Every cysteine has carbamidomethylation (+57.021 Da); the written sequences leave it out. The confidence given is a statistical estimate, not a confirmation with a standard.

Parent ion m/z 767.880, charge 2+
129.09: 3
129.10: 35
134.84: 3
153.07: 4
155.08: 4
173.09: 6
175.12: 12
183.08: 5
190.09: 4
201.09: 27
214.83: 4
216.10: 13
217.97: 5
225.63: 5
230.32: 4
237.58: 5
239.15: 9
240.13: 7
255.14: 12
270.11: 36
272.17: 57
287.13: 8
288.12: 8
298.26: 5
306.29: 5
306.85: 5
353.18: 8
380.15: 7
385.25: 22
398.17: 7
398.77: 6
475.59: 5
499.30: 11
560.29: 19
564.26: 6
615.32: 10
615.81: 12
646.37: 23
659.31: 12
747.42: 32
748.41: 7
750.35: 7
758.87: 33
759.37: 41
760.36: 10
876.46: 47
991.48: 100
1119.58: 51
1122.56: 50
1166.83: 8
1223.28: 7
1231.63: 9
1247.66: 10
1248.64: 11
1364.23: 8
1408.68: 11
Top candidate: (ac)-GTSQKDETFNLPR (confidence 99%)
Molecular formula: C65H103N19O24
Monoisotopic mass: 1533.7423 Da
Matched intensity: 69%
Bonds covered: 11 of 12
From protein: Guanylate-binding protein 1 (GBP1, P32455)
Residues the ladder does not order: G1-T2
Peak identities:
ion	m/z
y1	175.12
y2	272.17
y3	385.25
y4	499.30
y5	646.37
y6	747.42
y7	876.46
y8	991.48
y9	1119.58
y9²⁺	560.29
y10	1247.66
b2	201.09
b3	288.12
b6	659.31
y2-NH3	255.14
y10-H2O²⁺	615.32
y10-NH3²⁺	615.81
b2-H2O	183.08
b3-H2O	270.11
b4-H2O	398.17
a2	173.09
prec-H2O²⁺	758.87
prec-NH3²⁺	759.37
int SQ	216.10

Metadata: Derived from Homo sapiens. Protease for the digest: trypsin. Fragmentation: HCD.